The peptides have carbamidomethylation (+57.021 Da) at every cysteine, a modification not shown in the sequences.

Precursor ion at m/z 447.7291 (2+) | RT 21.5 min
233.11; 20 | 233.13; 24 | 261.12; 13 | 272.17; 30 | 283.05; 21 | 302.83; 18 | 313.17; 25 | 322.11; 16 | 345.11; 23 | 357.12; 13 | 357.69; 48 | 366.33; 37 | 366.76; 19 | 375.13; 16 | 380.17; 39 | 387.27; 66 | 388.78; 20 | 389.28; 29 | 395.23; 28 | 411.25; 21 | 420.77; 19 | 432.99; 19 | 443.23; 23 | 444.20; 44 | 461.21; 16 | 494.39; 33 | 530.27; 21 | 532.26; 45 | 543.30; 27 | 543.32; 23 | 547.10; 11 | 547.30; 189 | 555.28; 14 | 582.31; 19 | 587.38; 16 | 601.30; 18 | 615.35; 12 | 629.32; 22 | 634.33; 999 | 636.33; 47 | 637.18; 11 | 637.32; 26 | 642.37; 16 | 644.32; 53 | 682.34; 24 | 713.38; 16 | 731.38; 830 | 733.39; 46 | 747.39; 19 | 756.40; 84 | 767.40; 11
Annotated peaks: {"y3": 387.27, "y4": 547.30, "y5": 634.33, "y6": 731.38, "y4-NH3": 530.27, "y6-H2O": 713.38, "a2": 233.13}
Candidates, best first:
* YPSCVLR (confidence 0.99)
Modified residues: only the fixed ones
Calculated monoisotopic mass: 893.4429 Da
Precursor error: +0.8 ppm
Bond coverage: 4 of 6
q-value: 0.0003
Neutral mass: 893.444 Da
Order not fixed by the main ion series: V5-R7

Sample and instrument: Species: Caulobacter vibrioides NA1000. Experimental condition: strain: NA1000; medium: PYE. The peptides result from digestion with trypsin. For these measurements the instrument was timsTOF Pro.